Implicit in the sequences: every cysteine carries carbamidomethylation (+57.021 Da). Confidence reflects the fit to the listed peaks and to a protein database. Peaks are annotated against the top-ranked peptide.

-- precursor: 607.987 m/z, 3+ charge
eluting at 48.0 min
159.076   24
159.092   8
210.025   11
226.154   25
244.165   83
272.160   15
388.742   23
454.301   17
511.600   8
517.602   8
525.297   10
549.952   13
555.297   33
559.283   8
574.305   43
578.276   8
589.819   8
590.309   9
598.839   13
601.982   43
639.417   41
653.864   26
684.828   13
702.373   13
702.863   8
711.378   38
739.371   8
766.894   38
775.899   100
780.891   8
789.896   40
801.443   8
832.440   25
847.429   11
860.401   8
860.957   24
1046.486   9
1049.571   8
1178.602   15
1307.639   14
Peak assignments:
ion	m/z
y2 +PK	244.165
y4 +PL	454.301
y6 +GK	639.417
y7++ +H	388.742
y9++ +SW	525.297
y10++ +E	589.819
y11++ +K	653.864
y12++ +D	711.378
y13++ +E	775.899
y13+++	517.602
y14++ +I	832.440
y14+++	555.297
y15++ +G	860.957
y15+++	574.305
b2 +TG	159.076
b3 +I	272.160
b8	860.401
b12++	684.828
b14++ +PL	789.896
y2-H2O	226.154
y12-H2O++	702.373
y12-NH3++	702.863
y13-H2O++	766.894
b14-H2O++	780.891
prec-H2O+++	601.982
Imm-W	159.092
Possible identities:
1. TGIEDKESWHGKPLPK [almost certain, 99%]
PTMs: none
Elemental formula: C82H128N22O25
Calculated mass: 1820.9421 Da
Backbone bonds with an ion: 12 of 15
Protein: Transketolase (Tkt, G3GUU5)
Position in protein: 249-264
Protein's organism: Cricetulus griseus
Specificity: one end was not made by the enzyme
Order not fixed by the main ion series: G11-K12, P13-L14, P15-K16

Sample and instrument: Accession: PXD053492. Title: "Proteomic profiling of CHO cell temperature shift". This one is from Cricetulus griseus. Protein digestion was performed with trypsin. Measured on Orbitrap Eclipse (HCD).